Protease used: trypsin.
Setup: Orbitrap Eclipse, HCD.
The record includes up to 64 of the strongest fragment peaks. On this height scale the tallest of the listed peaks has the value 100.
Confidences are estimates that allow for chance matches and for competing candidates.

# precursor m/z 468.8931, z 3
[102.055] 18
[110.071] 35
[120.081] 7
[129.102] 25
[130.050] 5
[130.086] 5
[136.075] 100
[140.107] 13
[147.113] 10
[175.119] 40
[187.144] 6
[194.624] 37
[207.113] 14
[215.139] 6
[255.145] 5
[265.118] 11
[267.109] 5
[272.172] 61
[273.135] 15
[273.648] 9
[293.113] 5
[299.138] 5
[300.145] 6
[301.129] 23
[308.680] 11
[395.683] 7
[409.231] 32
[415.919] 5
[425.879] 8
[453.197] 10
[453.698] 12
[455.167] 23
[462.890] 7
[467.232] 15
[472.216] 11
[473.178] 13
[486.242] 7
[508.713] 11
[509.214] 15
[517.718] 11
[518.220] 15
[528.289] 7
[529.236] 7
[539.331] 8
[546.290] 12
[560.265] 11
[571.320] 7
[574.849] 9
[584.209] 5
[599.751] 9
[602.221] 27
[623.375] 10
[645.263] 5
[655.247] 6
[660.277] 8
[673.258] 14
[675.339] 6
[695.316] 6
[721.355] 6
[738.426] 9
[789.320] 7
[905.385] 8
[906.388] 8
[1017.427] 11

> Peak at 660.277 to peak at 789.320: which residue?
Between the peaks lies a gap of 129.043, matching glutamate (E), for which the residue mass is 129.043.

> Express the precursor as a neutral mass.
(m/z − 1.00728) × 3 = 1403.657 Da.

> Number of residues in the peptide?
It contains 12 residues.

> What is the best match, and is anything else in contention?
{"ERAN[+0.9840]GMELDGRR": "probable, 95%"}

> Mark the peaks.
y1+ 175.12, y3++ 194.62, a1+ 102.06, b9++ 509.21, y8++ 467.23, b4+ 472.22, y10++ 560.27, y5++ 308.68, b9+ 1017.43, b6+ 660.28, y11+++ 425.88, b7+ 789.32, y4-NH3+ 486.24, precursor-H2O+++ 462.89, b5+ 529.24